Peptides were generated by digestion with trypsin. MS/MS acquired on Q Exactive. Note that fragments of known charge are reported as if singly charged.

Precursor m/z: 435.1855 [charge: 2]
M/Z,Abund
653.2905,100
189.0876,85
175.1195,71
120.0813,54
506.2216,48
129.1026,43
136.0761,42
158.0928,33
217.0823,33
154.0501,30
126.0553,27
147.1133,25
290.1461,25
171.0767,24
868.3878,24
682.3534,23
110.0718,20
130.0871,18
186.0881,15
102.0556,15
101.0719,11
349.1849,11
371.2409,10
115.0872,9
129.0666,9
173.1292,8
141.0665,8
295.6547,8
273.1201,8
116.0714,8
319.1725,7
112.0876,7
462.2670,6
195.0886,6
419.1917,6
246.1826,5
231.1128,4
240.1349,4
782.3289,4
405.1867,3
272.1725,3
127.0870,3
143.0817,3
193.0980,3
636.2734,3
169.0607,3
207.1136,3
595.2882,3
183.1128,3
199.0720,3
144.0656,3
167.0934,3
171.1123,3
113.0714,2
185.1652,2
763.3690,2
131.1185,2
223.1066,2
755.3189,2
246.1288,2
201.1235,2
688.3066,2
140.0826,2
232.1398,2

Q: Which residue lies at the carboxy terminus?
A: R, arginine.

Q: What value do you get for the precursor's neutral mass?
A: 868.356 Da, calculated as (m/z − 1.00728) × 2.

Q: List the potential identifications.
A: SEFSEDR, secure

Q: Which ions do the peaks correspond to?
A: immonium E at 102.0556; immonium R-NH3 at 112.0876; immonium F at 120.0813; y1-NH3 at 158.0928; y1 at 175.1195; a2 at 189.0876; b2-H2O at 199.0720; b2 at 217.0823; y2-NH3 at 273.1201; y2 at 290.1461; y3 at 419.1917; y4 at 506.2216; y5 at 653.2905; y6 at 782.3289

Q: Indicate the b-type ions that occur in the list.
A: b2.

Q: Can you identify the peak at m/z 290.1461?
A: The m/z 290.1461 peak is y2, meaning the last 2 residues (DR), charge 1+.

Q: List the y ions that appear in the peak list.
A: y1, y2, y3, y4, y5 and y6.

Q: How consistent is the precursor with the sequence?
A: The m/z calculates to 435.1854, so the error is +0.2 ppm.